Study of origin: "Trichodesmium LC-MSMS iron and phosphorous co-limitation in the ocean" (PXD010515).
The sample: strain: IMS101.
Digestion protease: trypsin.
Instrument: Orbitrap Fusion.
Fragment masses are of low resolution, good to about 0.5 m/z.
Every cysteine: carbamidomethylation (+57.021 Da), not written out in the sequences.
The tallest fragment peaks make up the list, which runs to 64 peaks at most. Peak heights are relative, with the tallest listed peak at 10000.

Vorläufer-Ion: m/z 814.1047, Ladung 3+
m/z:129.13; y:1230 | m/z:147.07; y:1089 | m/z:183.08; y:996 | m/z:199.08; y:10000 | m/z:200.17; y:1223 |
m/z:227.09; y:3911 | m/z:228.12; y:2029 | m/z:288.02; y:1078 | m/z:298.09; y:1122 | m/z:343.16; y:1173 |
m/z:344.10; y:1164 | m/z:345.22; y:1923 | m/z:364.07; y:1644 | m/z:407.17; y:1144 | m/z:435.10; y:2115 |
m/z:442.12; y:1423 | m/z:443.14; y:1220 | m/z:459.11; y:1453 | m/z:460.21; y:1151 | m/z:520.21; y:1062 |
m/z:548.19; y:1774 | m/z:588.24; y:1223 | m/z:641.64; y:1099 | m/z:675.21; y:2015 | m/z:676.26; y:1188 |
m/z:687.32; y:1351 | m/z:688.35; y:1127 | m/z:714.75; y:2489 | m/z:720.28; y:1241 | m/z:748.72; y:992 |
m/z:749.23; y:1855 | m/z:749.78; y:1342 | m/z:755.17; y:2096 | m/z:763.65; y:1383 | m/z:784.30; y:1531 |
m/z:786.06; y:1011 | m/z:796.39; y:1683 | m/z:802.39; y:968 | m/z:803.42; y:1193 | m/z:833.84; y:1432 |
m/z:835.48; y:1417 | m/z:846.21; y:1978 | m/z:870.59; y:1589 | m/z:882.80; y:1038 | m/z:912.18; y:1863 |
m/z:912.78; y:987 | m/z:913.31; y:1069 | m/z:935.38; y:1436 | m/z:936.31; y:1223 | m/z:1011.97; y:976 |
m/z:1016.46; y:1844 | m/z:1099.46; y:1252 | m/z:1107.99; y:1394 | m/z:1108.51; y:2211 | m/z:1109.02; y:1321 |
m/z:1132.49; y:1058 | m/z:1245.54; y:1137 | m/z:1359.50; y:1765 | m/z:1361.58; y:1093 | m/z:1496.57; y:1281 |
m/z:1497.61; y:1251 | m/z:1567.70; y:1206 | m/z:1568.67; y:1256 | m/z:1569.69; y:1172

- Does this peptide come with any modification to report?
  Nope.

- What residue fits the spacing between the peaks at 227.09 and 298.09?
  A residue mass of 71.04, that of alanine (A), matches the observed gap of 71.00.

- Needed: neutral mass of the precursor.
  Evaluating 3 × (m/z − 1.00728) gives 2439.292 Da.

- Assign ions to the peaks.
  147.07 is y1+ +K, 345.22 is y3+ +VV, 588.24 is y5+ +KD, 687.32 is y6+ +V, 802.39 is y7+ +D, 1016.46 is y9+ +VD, 1359.50 is y12+ +DLD, 1496.57 is y13+ +H, 749.23 is y13++, 1567.70 is y14+ +A, 833.84 is y15++ +V, 1107.99 is y20++, 227.09 is b2+ +II, 298.09 is b3+ +A, 129.13 is y1-H2O+, 442.12 is y4-H2O+, 199.08 is a2+, 784.30 is y14++ or y7-H2O+, 1497.61 is y13+ isotope, 1568.67 is y14+ isotope

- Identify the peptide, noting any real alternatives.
  1) IIASEFIVAHDLDVDDVKDVVK (very strong)

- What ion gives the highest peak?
  The ion observed at m/z 199.08 is a2+. It represents the first 2 residues (II), charge 1+, minus CO.

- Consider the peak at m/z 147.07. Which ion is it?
  The peak at m/z 147.07 belongs to y1+, i.e. the last residue (K), charge 1+.

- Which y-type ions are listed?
  y1, y3, y5, y6, y7, y9, y12, y13, y14, y15 and y20.